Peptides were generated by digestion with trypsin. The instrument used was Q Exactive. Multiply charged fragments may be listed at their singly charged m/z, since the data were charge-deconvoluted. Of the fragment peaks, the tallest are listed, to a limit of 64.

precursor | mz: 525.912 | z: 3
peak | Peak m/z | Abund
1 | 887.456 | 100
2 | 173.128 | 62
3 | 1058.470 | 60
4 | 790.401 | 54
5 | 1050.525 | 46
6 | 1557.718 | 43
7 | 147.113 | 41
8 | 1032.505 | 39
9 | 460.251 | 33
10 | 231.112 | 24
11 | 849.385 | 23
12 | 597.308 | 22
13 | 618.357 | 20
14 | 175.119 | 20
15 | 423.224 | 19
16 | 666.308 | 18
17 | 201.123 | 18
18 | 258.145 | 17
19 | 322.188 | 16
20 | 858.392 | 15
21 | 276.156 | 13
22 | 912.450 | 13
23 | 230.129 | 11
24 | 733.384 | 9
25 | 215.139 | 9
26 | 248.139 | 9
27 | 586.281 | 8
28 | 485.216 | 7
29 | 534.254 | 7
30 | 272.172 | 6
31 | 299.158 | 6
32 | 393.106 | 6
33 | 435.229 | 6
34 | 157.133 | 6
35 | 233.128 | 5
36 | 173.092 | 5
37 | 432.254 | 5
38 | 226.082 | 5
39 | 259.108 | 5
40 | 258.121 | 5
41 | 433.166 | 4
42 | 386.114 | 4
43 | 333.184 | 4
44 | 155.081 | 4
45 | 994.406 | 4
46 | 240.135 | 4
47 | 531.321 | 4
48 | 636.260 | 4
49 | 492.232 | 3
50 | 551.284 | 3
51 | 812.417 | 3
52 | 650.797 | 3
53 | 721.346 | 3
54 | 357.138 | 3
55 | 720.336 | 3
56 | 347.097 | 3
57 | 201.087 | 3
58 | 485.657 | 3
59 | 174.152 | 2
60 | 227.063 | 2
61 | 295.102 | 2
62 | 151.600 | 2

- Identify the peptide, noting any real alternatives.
  QFEIAEC(+57.02)THSTPR
Confidence: firm, 99%

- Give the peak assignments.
  y1 175.119
a2 248.139
b2-H2O 258.121
b2-NH3 259.108
y2 272.172
y5^2 299.158
y4 460.251
y8-H2O^2 485.216
y10^2 586.281
y5 597.308
y11^2 650.797
y7 858.392
y9 1058.470

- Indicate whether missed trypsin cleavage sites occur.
  No missed cleavages.

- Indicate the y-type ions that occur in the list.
  y1, y2, y4, y5, y7, y9, y10 and y11.